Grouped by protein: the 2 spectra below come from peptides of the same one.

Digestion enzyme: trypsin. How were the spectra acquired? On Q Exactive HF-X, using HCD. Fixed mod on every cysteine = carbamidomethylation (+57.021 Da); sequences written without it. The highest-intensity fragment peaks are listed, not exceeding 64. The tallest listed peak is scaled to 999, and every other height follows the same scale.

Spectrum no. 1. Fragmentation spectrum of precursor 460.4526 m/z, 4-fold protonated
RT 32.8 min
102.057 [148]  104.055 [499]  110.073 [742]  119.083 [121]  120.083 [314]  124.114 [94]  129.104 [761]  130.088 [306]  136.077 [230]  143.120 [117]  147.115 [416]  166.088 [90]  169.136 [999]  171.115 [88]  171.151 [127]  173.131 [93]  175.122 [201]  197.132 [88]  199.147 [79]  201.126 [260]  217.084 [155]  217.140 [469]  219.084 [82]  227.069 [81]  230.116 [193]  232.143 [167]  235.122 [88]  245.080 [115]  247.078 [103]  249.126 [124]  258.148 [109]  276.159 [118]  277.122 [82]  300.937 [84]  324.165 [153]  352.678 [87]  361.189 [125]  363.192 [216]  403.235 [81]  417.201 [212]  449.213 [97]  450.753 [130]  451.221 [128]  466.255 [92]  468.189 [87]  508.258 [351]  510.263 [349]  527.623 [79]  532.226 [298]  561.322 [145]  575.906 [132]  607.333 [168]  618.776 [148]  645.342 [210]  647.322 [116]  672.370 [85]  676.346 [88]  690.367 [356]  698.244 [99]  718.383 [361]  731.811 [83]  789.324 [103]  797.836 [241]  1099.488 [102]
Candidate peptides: {"LMDENHSDYSHFSEK": 0.99}
Peak assignments: y_1 +K at 147.115 | y_2 +E at 276.159 | y_3 +S at 363.192 | y_4 +F at 510.263 | y_5 +H at 647.322 | y_5²⁺ at 324.165 | y_7²⁺ +YS at 449.213 | y_9 +SD at 1099.488 | y_10²⁺ +H at 618.776 | y_13²⁺ +DEN at 797.836 | y_13³⁺ at 532.226 | y_14³⁺ +M at 575.906 | y_1-H2O at 129.104 | y_1-NH3 at 130.088 | y_2-H2O at 258.148 | y_12-NH3²⁺ at 731.811 | y_13-NH3²⁺ at 789.324 | a_2 at 217.140 | int SE at 217.084 | int MD-CO at 219.084 | int DE-H2O at 227.069 | int DE at 245.080 | int MD at 247.078 | int ENHS at 468.189 | Imm-E at 102.057 | Imm-M at 104.055 | Imm-H at 110.073 | Imm-F at 120.083 | Imm-Y at 136.077

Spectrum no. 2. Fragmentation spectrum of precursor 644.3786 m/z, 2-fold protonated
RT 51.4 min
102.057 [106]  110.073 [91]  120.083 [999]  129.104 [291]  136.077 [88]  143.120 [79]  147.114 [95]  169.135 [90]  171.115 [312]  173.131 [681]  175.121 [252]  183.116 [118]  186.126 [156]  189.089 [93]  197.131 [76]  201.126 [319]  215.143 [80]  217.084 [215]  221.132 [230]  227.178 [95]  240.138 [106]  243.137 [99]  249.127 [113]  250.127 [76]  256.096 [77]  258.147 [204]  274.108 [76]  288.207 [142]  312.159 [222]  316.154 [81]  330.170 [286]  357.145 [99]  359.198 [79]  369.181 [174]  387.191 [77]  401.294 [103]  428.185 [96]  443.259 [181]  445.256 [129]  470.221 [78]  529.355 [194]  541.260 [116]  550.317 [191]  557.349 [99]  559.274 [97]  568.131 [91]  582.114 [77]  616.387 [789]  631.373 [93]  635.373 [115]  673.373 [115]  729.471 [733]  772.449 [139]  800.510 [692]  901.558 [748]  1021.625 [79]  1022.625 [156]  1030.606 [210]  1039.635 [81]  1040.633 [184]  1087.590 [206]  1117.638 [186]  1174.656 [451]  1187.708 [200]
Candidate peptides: {"IGSETALSQIIR": 0.99}
Peak assignments: y_1 +R at 175.121 | y_2 +I at 288.207 | y_3 +I at 401.294 | y_4 +Q at 529.355 | y_5 +S at 616.387 | y_6 +L at 729.471 | y_7 +A at 800.510 | y_8 +T at 901.558 | y_9 +E at 1030.606 | y_10 +S at 1117.638 | y_11 +G at 1174.656 | b_2 +IG at 171.115 | b_3 +S at 258.147 | b_4 +E at 387.191 | b_6 +TA at 559.274 | y_10-H2O²⁺ at 550.317 | b_3-H2O at 240.138 | b_4-H2O at 369.181 | a_2 at 143.120 | a_4 at 359.198 | precursor-H2O²⁺ at 635.373 | int SE-CO at 189.089 | int SE at 217.084 | int II at 227.178 | int GSE-H2O at 256.096 | int GSE at 274.108 | Imm-E at 102.057
Probable second peptide in the scan: SIDSIVFHIEK, charge 2, m/z 644.36; its peaks: y_1 at 147.114 | b_2 at 201.126 | b_3 at 316.154 | y_5 at 673.373 | y_6 at 772.449 | y_9 at 1087.590

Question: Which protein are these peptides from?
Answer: Copper-exporting P-type ATPase (RAK27_10975, A0AAW9K6Z7, Carnobacterium maltaromaticum).

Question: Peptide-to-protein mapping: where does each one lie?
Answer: IGSETALSQIIR (316-327), LMDENHSDYSHFSEK (518-532).

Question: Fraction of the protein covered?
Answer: They cover 27 of 738 residues (4%).